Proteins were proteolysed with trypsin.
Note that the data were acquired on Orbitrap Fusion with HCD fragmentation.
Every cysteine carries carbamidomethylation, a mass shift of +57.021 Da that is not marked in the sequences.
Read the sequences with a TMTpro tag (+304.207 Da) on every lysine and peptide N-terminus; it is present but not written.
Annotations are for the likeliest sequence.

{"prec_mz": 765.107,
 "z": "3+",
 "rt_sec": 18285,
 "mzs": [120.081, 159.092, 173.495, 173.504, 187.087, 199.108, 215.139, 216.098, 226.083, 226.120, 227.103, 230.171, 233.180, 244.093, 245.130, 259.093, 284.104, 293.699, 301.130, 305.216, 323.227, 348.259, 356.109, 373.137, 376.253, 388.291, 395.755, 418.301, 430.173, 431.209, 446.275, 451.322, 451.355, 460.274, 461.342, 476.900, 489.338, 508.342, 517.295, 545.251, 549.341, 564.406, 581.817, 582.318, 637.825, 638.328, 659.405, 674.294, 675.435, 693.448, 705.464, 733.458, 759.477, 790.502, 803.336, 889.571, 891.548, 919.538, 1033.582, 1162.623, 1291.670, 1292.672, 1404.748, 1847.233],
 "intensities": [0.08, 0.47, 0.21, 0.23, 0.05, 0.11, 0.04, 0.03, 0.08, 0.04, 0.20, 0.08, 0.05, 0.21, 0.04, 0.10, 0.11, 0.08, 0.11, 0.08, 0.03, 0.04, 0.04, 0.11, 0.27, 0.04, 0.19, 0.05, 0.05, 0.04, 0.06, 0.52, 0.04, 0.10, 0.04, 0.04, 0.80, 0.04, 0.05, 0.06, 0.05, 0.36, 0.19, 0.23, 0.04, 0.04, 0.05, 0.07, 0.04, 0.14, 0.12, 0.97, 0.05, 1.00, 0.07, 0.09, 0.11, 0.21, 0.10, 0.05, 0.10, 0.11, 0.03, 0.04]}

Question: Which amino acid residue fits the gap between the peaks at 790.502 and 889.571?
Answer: The difference is 99.069, which corresponds to valine (V), residue mass 99.068.

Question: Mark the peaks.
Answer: 451.322 -> y1+ +K, 564.406 -> y2+ +I, 693.448 -> y3+ +Q[Deamidated], 790.502 -> y4+ +P, 395.755 -> y4++, 889.571 -> y5+ +V, 376.253 -> b1+ +A, 489.338 -> b2+ +L, 733.458 -> b4+ +PF, 919.538 -> b5+ +W, 1033.582 -> b6+ +N, 1162.623 -> b7+ +E, 1291.670 -> b8+ +E, 1404.748 -> b9+ +I, 675.435 -> y3-H2O+, 348.259 -> a1+, 461.342 -> a2+, 705.464 -> a4+, 891.548 -> a5+, 199.108 -> int PQ[Deamidated]-CO, 216.098 -> int NE-CO, 226.083 -> int NE-H2O, 227.103 -> int PQ[Deamidated], 244.093 -> int NE, 245.130 -> int PF, 259.093 -> int EE, 301.130 -> int WN, 373.137 -> int NEE, 430.173 -> int WNE, 431.209 -> int PFW, 545.251 -> int PFWN, 674.294 -> int PFWNE, 803.336 -> int PFWNEE, 120.081 -> immonium F, 159.092 -> immonium W, 305.216 -> intact tag, 1292.672 -> b8+ isotope

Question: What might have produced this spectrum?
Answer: {"ALPFWNEEIVPQ[Deamidated]IK": 0.99}

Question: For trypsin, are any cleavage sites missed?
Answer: No.

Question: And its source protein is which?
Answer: Phosphoglycerate mutase 1 (Pgam1, Q9DBJ1), residues 163 to 176.